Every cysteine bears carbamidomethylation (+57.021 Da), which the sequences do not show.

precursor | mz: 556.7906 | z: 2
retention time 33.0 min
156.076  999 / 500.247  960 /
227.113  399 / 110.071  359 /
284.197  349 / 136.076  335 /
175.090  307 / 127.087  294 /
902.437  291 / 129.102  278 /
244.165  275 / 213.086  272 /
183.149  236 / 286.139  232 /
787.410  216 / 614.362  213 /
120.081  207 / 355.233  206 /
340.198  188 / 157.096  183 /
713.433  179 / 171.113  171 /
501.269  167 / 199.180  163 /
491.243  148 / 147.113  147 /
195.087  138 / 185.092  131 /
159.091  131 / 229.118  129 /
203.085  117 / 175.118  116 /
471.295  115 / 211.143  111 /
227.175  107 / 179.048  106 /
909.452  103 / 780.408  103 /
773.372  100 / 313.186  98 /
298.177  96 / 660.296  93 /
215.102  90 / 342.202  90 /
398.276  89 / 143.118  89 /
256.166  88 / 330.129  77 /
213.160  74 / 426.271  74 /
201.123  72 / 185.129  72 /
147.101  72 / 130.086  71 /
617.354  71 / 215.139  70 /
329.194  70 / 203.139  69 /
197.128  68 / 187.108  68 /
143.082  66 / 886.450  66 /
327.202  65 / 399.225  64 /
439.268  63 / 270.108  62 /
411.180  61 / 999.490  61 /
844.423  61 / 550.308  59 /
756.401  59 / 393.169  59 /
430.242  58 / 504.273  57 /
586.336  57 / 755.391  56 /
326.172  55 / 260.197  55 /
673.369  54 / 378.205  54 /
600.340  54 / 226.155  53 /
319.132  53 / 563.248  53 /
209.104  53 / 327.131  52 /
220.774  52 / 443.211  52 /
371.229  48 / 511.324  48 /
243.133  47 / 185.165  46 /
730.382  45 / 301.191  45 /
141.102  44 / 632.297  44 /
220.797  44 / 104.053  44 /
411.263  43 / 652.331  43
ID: LPDGGSFVIAH (prob. 99%)
Elemental formula: C51H77N13O15; Monoisotopic mass: 1111.5662 Da; Intensity explained: 39%; Backbone bonds with an ion: 10 of 10; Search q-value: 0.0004; Cleavage: one end was not made by the enzyme
Marked peaks: {"immonium H": 110.071, "immonium F": 120.081, "y1": 156.076, "a2": 183.149, "y2-H2O": 209.104, "b2": 211.143, "y2": 227.113, "internal PDG": 270.108, "internal VIA": 284.197, "a3": 298.177, "b3": 326.172, "internal PDGG": 327.131, "y3": 340.198, "y4": 439.268, "y10-H2O++": 491.243, "y10++": 500.247, "y5": 586.336, "y6": 673.369, "y7": 730.382, "b8": 773.372, "y8": 787.410, "y9": 902.437, "y10": 999.490}

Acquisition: Taxon: Arabidopsis thaliana. Sample details: material: anthers; time: flower stage 12-15; genotype: QQS overexpression (35S:QQS-GFP); extract: anti-GFP immunoprecipitation. Proteolysis was carried out with trypsin. Fragment spectra were generated by HCD and measured on LTQ.